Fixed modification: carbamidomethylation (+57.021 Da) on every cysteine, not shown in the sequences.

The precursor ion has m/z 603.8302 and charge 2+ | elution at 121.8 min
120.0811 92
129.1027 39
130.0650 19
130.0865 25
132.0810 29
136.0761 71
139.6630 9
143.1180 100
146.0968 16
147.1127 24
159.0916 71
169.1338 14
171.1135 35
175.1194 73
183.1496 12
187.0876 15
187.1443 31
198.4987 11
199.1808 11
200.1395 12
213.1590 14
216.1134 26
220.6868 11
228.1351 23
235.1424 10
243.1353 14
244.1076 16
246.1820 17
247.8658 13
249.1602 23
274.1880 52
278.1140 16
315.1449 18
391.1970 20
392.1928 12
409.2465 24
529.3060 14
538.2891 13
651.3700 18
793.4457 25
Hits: {"AVGWAALEYVK": 0.99}
Mods: none
Calculated mass: 1205.6445 Da
Precursor mass error: +1.1 ppm
Backbone bonds with an ion: 8 of 10
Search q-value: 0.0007
Source protein: Ribose-5-phosphate isomerase A (rpiA, B4F0Q0)
Protein positions: 9-19
Organism: Proteus mirabilis
Residues whose order the peaks leave open: A1-V2
What each peak is:
129.1027	y1-H2O
130.0865	y1-NH3
136.0761	immonium Y
143.1180	a2
147.1127	y1
159.0916	immonium W
171.1135	b2
200.1395	a3
216.1134	GW-CO internal
228.1351	b3
243.1353	LE internal
244.1076	GW internal
246.1820	y2
315.1449	GWA internal
409.2465	y3
538.2891	y4
651.3700	y5
793.4457	y7

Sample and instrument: Species listed for the study: Candida albicans and Proteus mirabilis HI4320. Digestion protease: trypsin. MS instrument: Q Exactive HF.